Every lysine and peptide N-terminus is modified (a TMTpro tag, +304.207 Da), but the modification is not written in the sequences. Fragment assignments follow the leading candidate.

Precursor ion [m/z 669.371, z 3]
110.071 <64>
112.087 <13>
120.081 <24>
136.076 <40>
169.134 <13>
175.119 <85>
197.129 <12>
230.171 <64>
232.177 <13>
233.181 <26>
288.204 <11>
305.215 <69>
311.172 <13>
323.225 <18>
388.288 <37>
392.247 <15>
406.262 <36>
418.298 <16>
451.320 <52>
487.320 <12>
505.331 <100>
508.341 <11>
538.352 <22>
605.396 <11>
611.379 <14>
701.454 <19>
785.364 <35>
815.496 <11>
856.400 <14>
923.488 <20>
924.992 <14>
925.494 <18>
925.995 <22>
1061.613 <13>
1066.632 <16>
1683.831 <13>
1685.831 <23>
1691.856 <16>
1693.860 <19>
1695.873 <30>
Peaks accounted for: imm. R-17 = 112.087, imm. Y = 136.076, y1 = 175.119, y2 = 288.204, whole tag = 305.215, b1 = 392.247, y8(2+) = 611.379, b4 = 785.364, b5 = 856.400
Likeliest peptide: SYDDAESLKTLR
Estimated probability: 0.90
Also possible: none close
Backbone bonds with an ion: 5 of 11
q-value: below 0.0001
Neutral mass: 2005.091 Da
Residues the ladder does not order: Y2-D4, E6-T10

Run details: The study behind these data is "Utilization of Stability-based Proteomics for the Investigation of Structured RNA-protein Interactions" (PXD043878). The material is from Homo sapiens. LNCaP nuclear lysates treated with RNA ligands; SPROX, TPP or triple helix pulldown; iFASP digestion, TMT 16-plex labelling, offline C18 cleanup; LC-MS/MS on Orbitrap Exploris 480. Sample details: strain: LNCaP; material: nuclear lysate. The digestion used trypsin. Spectra from Orbitrap Exploris 480, fragmentation method HCD.